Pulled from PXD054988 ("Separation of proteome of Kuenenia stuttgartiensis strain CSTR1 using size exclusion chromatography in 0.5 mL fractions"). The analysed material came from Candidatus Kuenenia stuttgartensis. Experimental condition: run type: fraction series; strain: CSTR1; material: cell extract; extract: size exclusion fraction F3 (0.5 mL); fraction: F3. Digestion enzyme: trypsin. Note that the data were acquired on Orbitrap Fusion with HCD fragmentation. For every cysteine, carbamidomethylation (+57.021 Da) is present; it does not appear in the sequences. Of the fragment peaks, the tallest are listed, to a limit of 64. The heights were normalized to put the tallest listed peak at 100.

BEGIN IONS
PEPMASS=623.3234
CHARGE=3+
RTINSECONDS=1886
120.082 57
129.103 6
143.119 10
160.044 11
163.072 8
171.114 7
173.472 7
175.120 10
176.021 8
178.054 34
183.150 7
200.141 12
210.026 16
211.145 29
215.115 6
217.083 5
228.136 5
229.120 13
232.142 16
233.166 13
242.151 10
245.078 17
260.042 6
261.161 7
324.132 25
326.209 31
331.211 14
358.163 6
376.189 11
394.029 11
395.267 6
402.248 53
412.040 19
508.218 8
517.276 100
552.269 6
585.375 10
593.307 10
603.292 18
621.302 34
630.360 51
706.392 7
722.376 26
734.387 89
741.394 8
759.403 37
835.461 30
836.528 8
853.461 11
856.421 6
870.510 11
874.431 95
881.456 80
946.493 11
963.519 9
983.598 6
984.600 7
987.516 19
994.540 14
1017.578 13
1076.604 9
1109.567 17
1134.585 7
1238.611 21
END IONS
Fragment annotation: 175.120 (y1), 232.142 (y2), 331.211 (y3), 402.248 (y4), 517.276 (y5), 630.360 (y6), 759.403 (y7), 874.431 (y8), 987.516 (y9), 1134.585 (y10), 324.132 (b3), 508.218 (b5), 621.302 (b6), 734.387 (b7), 881.456 (b8), 994.540 (b9), 1109.567 (b10), 1238.611 (b11), 215.115 (y2-17), 741.394 (y7-18), 856.421 (y8-18), 603.292 (b6-18), 593.307 (a6), 706.392 (a7), 853.461 (a8), 143.119 (internal-AV-28), 171.114 (internal-AV), 217.083 (internal-DE-28), 228.136 (internal-AVG), 229.120 (internal-ID), 233.166 (internal-IF-28), 245.078 (internal-DE), 261.161 (internal-IF), 358.163 (internal-IDE), 376.189 (internal-FID), 120.082 (immonium F)
Peptide matches:
#1 DAHPSIIFIDEIDAVGR, confident
Formula: C83H130N22O27
Intensity explained: 71%
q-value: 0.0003
Protein match: ATP-dependent zinc metalloprotease FtsH (FtsH, Q1Q1P0)
Observed mass: 1866.948 Da
Order taken from the database: D1-H3, P4-S5